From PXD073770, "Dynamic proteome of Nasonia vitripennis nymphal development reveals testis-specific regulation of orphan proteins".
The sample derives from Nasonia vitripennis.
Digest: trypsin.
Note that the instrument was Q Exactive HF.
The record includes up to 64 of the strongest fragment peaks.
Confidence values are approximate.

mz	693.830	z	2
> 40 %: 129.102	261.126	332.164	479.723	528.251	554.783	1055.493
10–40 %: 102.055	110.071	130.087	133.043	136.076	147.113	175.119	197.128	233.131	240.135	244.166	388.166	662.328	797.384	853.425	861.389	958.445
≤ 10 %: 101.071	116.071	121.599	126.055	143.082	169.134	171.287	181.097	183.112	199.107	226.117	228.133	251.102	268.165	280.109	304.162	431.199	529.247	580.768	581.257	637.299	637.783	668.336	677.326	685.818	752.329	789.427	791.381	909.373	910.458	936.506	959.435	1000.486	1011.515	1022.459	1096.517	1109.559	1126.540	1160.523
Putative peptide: M[Oxidation]LAPPPAGAEC[Carbamidomethyl]TR
Probability correct: 90%
PTMs: oxidation on M1 and carbamidomethylation on C11
Formula: C57H95N17O19S2
Explained intensity: 44%
Bond coverage: 5 of 12
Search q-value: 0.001
Taxon: Nasonia vitripennis
Neutral mass: 1385.645 Da
Assignments: 102.055 is imm E | 133.043 is imm C(cam) | 175.119 is y1 | 197.128 is b2-CH4SO | 226.117 is int. PAG | 233.131 is a2 | 261.126 is b2 | 268.165 is b3-CH4SO | 332.164 is b3 | 431.199 is y8++ | 479.723 is y9++ | 528.251 is y10++ | 861.389 is y8 | 958.445 is y9 | 1055.493 is y10 | 1126.540 is y11